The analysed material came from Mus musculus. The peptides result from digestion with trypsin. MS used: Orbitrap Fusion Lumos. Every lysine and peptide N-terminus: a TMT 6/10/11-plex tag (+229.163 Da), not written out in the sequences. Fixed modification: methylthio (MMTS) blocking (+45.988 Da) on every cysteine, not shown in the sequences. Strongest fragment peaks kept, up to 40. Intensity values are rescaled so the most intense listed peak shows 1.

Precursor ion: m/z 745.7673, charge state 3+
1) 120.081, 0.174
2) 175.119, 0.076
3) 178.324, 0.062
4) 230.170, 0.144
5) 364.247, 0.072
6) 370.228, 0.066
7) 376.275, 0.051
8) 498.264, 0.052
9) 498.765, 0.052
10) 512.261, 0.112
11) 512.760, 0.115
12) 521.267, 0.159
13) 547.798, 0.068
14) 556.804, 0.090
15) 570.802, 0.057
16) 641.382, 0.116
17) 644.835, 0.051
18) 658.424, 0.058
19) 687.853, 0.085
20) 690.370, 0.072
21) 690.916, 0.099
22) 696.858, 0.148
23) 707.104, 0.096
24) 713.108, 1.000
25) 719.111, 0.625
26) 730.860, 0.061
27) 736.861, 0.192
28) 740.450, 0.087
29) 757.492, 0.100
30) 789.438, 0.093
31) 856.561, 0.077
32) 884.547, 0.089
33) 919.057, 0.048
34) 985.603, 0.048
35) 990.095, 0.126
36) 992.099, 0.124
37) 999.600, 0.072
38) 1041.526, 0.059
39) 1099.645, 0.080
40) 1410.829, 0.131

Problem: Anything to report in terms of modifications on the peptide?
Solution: Yes, it has phosphorylation on S2.

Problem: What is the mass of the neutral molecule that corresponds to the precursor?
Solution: 2234.280 Da [(m/z − 1.00728) × 3].

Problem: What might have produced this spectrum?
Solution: AS[Phospho]KPTLNEVVIVSAIR
Certainty: 0.99

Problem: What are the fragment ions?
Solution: 713.108 (parent-H3PO4 3+) | 230.170 (cleaved tag) | 1410.829 (y13) | 641.382 (b8-H3PO4 2+) | 757.492 (y7) | 690.916 (b9-H3PO4 2+) | 789.438 (b10 2+) | 884.547 (y14 2+) | 740.450 (b10-H3PO4 2+) | 1099.645 (y10) | 856.561 (y8) | 175.119 (y1) | 364.247 (b3-H3PO4 2+) | 690.370 (b8 2+) | 370.228 (b2-H3PO4) | 658.424 (y6) | 985.603 (y9) | 919.057 (y15-H3PO4 2+)

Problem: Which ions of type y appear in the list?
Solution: y1, y6, y7, y8, y9, y10, y13 and y14.

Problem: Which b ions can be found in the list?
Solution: b8 and b10.